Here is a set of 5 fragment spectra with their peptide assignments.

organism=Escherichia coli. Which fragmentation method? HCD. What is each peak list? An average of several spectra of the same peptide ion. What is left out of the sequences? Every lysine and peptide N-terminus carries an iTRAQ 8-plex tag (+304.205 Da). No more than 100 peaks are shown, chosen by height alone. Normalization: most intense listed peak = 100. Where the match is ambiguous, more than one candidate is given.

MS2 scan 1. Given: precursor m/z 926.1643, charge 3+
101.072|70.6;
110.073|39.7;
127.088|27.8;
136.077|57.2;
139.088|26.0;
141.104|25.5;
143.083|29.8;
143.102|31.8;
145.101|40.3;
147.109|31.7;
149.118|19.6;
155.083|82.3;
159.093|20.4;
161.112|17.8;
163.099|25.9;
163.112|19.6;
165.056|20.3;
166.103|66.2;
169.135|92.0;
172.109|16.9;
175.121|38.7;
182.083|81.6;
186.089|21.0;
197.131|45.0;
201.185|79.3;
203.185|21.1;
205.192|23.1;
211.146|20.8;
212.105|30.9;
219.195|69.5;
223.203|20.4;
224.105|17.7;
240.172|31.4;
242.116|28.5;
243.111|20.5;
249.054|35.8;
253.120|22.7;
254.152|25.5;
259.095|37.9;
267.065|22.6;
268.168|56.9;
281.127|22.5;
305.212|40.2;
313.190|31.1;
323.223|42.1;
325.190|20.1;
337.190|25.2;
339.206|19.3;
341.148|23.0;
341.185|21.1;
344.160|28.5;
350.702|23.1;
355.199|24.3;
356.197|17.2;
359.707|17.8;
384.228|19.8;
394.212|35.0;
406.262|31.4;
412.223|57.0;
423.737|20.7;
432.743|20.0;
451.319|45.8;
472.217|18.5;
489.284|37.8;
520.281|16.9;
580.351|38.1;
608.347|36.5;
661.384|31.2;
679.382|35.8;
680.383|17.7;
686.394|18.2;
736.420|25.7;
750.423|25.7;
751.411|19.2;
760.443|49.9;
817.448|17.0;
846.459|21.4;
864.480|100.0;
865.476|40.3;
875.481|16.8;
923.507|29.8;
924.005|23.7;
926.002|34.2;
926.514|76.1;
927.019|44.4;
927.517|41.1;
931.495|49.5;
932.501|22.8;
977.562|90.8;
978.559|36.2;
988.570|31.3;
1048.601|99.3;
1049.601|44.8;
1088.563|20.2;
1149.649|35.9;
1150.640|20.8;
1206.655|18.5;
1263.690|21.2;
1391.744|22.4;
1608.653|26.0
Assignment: TQTTQLATGGQQLNVPGISGPVAAY
Estimated confidence: very strong, 99%
Other possibilities: none
Modifications: only the fixed ones; Molecular formula: C114[13C]7H198N33[15N]O40
Peak labels: 101.072 (imm. Q); 136.077 (imm. Y); 182.083 (y1); 224.105 (SGP-18 internal); 242.116 (SGP internal); 243.111 (GGQ internal); 253.120 (y2); 254.152 (VPG internal); 268.168 (PGI internal); 305.212 (cleaved tag); 313.190 (QLA internal); 325.190 (GPVA internal); 339.206 (PVAA internal); 341.185 (SGPV internal); 344.160 (TGGQ internal); 355.199 (PGIS internal); 356.197 (QLN internal); 406.262 (b1); 412.223 (PGISG internal); 520.281 (y5); 736.420 (b4); 846.459 (b5-18); 864.480 (b5); 865.476 (b5+i); 931.495 (y10); 932.501 (y10+i); 977.562 (b6); 978.559 (b6+i); 1048.601 (b7); 1049.601 (b7+i); 1149.649 (b8); 1150.640 (b8+i); 1206.655 (b9); 1263.690 (b10); 1391.744 (b11)

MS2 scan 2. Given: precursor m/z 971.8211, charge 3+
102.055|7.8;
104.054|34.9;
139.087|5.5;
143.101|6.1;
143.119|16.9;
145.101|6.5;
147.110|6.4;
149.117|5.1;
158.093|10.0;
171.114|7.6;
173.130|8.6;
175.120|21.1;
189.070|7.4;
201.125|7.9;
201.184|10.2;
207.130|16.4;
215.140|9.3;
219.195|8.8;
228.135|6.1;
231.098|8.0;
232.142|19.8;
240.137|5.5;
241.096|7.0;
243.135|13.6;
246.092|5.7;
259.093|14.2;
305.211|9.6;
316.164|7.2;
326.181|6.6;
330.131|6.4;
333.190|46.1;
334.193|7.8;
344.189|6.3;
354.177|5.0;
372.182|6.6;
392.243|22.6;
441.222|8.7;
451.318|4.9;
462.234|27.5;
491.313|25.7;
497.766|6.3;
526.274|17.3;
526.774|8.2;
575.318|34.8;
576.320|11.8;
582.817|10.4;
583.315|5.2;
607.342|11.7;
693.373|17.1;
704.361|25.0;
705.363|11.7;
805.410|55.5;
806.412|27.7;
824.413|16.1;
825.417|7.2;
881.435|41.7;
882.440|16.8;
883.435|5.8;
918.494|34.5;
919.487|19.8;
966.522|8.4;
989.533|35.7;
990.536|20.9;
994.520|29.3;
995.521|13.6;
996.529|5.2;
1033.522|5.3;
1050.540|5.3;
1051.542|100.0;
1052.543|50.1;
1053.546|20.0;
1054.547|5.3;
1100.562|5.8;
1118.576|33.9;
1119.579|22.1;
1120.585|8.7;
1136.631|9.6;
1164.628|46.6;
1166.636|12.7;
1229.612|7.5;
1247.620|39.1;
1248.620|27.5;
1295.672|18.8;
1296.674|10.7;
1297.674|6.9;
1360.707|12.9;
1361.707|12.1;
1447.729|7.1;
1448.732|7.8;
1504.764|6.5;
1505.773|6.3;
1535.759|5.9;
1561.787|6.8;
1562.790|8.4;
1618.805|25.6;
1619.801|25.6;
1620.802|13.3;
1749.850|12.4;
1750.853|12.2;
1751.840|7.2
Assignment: SVN(deam)SMGLGIMGGGSLEEALTELETGR
Estimated confidence: very strong, 99%
Other possibilities: none
Modifications: deamidation on N3; Molecular formula: C114[13C]7H205N32[15N]O45S2
Peak labels: 102.055 (imm. E); 104.054 (imm. M); 143.119 (GL-28 internal); 158.093 (y1-17); 171.114 (GL internal); 173.130 (SL-28 internal); 175.120 (y1); 189.070 (MG internal); 201.125 (SL internal); 215.140 (LT internal); 228.135 (GLG internal); 231.098 (TE internal); 232.142 (y2); 243.135 (LE internal); 246.092 (MGG internal); 259.093 (EE internal); 305.211 (cleaved tag); 316.164 (y3-17); 330.131 (EEA internal); 333.190 (y3); 334.193 (y3+i); 344.189 (LTE internal); 372.182 (LEE internal); 392.243 (b1); 462.234 (y4); 491.313 (b2); 575.318 (y5); 576.320 (y5+i); 693.373 (b4); 704.361 (y6); 705.363 (y6+i); 805.410 (y7); 806.412 (y7+i); 824.413 (b5); 825.417 (b5+i); 881.435 (b6); 882.440 (b6+i); 883.435 (b6+2i); 918.494 (y8); 919.487 (y8+i); 966.522 (a7); 989.533 (y9); 990.536 (y9+i); 994.520 (b7); 995.521 (b7+i); 996.529 (b7+2i); 1033.522 (b8-18); 1051.542 (b8); 1052.543 (b8+i); 1053.546 (b8+2i); 1054.547 (b8+3i); 1100.562 (y10-18); 1118.576 (y10); 1119.579 (y10+i); 1120.585 (y10+2i); 1136.631 (a9); 1164.628 (b9); 1229.612 (y11-18); 1247.620 (y11); 1248.620 (y11+i); 1295.672 (b10); 1296.674 (b10+i); 1297.674 (b10+2i); 1360.707 (y12); 1361.707 (y12+i); 1447.729 (y13); 1448.732 (b13-18); 1504.764 (y14); 1505.773 (y14+i); 1535.759 (b14-18); 1561.787 (y15); 1562.790 (y15+i); 1618.805 (y16); 1619.801 (y16+i); 1620.802 (y16+2i); 1749.850 (y17); 1750.853 (y17+i); 1751.840 (y17+2i)

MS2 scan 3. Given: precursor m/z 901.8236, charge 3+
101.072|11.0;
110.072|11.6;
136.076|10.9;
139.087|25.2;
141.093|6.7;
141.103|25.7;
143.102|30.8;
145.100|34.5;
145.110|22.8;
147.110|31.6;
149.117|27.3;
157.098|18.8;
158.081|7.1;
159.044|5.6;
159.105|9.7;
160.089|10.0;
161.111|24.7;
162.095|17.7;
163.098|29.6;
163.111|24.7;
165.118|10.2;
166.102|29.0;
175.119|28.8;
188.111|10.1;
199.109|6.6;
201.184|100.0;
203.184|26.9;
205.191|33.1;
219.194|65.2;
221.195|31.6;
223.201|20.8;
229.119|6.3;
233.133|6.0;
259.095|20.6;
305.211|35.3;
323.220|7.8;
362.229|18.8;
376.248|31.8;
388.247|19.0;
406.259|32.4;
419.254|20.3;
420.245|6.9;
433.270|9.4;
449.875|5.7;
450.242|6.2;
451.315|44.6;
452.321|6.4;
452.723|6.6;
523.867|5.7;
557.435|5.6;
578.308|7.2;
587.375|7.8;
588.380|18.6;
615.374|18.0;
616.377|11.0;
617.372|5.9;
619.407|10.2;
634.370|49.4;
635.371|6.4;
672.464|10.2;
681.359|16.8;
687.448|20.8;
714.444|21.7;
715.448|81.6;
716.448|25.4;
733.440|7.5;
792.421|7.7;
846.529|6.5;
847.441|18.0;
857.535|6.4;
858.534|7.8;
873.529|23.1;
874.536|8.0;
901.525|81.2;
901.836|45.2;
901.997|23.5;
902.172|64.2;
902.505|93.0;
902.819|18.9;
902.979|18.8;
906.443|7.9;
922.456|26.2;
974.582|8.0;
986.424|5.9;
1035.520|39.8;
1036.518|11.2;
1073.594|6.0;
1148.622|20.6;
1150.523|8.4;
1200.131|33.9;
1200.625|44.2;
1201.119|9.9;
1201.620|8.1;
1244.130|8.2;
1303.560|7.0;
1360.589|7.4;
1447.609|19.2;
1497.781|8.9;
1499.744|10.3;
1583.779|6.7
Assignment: TIDVLQFKDEAQEQQFR
Estimated confidence: very strong, 99%
Other possibilities: none
Modifications: only the fixed ones; Molecular formula: C106[13C]14H191N31[15N]2O37
Peak labels: 101.072 (imm. Q); 175.119 (y1); 305.211 (cleaved tag); 406.259 (b1); 450.242 (y3); 578.308 (y4); 634.370 (b3); 635.371 (b3+i); 733.440 (b4); 846.529 (b5); 901.836 (prec(3+)); 902.172 (prec(3+)+i); 902.505 (prec(3+)+2i); 906.443 (y7); 974.582 (b6); 1150.523 (y9)

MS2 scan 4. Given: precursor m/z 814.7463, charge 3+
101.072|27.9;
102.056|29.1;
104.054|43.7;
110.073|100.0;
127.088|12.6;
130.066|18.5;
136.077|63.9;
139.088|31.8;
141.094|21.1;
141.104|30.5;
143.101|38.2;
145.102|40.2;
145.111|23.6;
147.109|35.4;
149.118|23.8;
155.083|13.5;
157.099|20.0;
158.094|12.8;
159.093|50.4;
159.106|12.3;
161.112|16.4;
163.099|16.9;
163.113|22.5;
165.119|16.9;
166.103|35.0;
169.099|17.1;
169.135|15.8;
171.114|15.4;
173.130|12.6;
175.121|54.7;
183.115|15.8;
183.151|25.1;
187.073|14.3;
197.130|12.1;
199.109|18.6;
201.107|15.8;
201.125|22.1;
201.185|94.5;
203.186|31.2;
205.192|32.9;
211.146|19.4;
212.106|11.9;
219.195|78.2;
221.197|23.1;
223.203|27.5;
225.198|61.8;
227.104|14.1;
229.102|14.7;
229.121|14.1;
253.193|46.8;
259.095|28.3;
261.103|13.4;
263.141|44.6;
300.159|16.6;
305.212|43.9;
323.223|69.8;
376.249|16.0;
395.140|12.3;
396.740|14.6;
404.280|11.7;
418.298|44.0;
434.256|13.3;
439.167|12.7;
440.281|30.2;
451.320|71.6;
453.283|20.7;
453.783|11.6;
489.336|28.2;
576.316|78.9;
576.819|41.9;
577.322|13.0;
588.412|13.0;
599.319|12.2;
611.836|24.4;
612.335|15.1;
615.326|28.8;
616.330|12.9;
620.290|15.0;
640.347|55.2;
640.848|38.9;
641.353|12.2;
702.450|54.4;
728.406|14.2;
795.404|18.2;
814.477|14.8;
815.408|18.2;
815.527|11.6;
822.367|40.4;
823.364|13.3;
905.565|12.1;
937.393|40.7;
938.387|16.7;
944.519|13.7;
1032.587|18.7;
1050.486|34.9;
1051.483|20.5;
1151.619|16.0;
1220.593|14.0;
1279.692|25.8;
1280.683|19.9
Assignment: RYPALMDAGIIDAMAENMR
Estimated confidence: very strong, 99%
Other possibilities: none
Modifications: only the fixed ones; Molecular formula: C97[13C]7H172N29[15N]O31S3
Peak labels: 102.056 (imm. E); 104.054 (imm. M); 136.077 (imm. Y); 158.094 (y1-17); 175.121 (y1); 300.159 (IDA internal); 305.212 (cleaved tag); 396.740 (b4(2+)); 453.283 (b5(2+)); 453.783 (b5(2+)+i); 576.316 (b7(2+)); 576.819 (b7(2+)+i); 577.322 (b7(2+)+2i); 611.836 (b8(2+)); 612.335 (b8(2+)+i); 620.290 (y5); 640.347 (b9(2+)); 640.848 (b9(2+)+i); 641.353 (b9(2+)+2i); 822.367 (y7); 823.364 (y7+i); 905.565 (b5); 937.393 (y8); 938.387 (y8+i); 1050.486 (y9); 1051.483 (y9+i); 1151.619 (b7); 1220.593 (y11); 1279.692 (b9); 1280.683 (b9+i)

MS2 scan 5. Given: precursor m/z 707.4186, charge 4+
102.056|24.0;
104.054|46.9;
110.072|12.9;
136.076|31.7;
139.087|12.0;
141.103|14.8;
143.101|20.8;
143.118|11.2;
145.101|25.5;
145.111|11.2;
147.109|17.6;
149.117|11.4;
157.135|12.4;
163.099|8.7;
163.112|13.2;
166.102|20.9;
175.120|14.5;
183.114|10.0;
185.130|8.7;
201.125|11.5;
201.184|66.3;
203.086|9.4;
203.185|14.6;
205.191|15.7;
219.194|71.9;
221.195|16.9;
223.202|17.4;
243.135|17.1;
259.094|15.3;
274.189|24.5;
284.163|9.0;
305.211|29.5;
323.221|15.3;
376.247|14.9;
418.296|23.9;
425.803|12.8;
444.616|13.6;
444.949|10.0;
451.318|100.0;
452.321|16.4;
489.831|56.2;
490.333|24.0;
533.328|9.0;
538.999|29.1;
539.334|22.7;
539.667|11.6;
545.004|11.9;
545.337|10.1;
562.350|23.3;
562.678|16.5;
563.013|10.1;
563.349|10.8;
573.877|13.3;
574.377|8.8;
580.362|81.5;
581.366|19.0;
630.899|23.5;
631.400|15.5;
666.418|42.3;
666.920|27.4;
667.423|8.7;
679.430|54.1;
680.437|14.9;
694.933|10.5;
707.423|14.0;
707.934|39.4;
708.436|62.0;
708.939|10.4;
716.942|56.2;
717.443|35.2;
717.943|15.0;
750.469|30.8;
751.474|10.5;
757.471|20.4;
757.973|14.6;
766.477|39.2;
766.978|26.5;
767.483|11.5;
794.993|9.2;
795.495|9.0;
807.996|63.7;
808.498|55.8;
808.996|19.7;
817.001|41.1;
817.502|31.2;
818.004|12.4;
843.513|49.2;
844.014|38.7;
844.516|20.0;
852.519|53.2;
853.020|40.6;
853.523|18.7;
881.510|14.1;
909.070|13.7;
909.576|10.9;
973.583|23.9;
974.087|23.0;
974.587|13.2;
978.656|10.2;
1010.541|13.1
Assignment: LKQPANATVTAIEMAVEK
Estimated confidence: very strong, 99%
Other possibilities: none
Modifications: only the fixed ones; Molecular formula: C104[13C]21H216N31[15N]3O36S
Peak labels: 102.056 (imm. E); 104.054 (imm. M); 157.135 (AI-28 internal); 183.114 (TV-18 internal); 185.130 (AI internal); 201.125 (TV internal); 203.086 (MA internal); 243.135 (IE internal); 305.211 (cleaved tag); 418.296 (b1); 425.803 (b2(2+)); 451.318 (y1); 452.321 (y1+i); 489.831 (b3(2+)); 490.333 (b3(2+)+i); 562.350 (y2-18); 563.349 (y2-18+i); 573.877 (b5(2+)); 574.377 (b5(2+)+i); 580.362 (y2); 581.366 (y2+i); 630.899 (b6(2+)); 631.400 (b6(2+)+i); 666.418 (b7(2+)); 666.920 (b7(2+)+i); 667.423 (b7(2+)+2i); 679.430 (y3); 680.437 (y3+i); 707.423 (prec(4+)); 716.942 (b8(2+)); 717.443 (b8(2+)+i); 717.943 (b8(2+)+2i); 750.469 (y4); 751.474 (y4+i); 757.471 (b9-18(2+)); 757.973 (b9-18(2+)+i); 766.477 (b9(2+)); 766.978 (b9(2+)+i); 767.483 (b9(2+)+2i); 807.996 (b10-18(2+)); 808.498 (b10-18(2+)+i); 808.996 (b10-18(2+)+2i); 817.001 (b10(2+)); 817.502 (b10(2+)+i); 818.004 (b10(2+)+2i); 843.513 (b11-18(2+)); 844.014 (b11-18(2+)+i); 844.516 (b11-18(2+)+2i); 852.519 (b11(2+)); 853.020 (b11(2+)+i); 853.523 (b11(2+)+2i); 881.510 (y5); 973.583 (b13(2+)); 974.087 (b13(2+)+i); 974.587 (b13(2+)+2i); 978.656 (b3)